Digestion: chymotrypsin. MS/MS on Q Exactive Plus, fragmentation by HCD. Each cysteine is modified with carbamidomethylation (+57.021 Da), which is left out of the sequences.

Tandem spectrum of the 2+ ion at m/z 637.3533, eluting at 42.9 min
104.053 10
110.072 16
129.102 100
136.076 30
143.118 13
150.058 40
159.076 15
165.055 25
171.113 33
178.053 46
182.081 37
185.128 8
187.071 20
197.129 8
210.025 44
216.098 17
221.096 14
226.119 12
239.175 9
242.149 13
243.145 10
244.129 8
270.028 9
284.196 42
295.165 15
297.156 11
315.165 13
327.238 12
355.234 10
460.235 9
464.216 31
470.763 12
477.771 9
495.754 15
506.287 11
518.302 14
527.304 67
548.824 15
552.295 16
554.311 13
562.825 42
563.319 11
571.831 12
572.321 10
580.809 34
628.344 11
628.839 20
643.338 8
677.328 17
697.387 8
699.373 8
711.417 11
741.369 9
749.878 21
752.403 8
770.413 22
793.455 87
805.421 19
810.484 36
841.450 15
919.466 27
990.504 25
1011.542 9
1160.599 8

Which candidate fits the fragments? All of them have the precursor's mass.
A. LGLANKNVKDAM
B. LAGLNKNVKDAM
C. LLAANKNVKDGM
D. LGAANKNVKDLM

Option A: LGLANKNVKDAM. Matched b and y ions stand at 19 for A, 16 for B, 4 for C and 9 for D.

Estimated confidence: near certain, 99%
Peak labels:
m/z 793.46: b8-NH3
m/z 527.30: b10²⁺
m/z 562.83: b11²⁺
m/z 284.20: b3
m/z 150.06: y1
m/z 810.48: b8
m/z 580.81: y11²⁺
m/z 171.11: b2
m/z 464.22: y4
m/z 919.47: y8
m/z 990.50: y9
m/z 628.84: precursor-NH3²⁺
m/z 187.07: internal DA
m/z 805.42: y7
m/z 677.33: y6
m/z 552.30: y10²⁺
m/z 159.08: internal DA-CO
m/z 495.75: y9²⁺
m/z 518.30: b10-H2O²⁺
m/z 221.10: y2
m/z 242.15: internal GLA
m/z 315.17: internal KDA
m/z 143.12: a2
m/z 554.31: b11-NH3²⁺
m/z 327.24: a4
m/z 711.42: b7
m/z 628.34: precursor-H2O²⁺
m/z 243.15: internal NK
m/z 104.05: imm M
m/z 355.23: b4
m/z 460.24: y8²⁺
m/z 244.13: internal KD
m/z 1160.60: y11
m/z 185.13: internal LA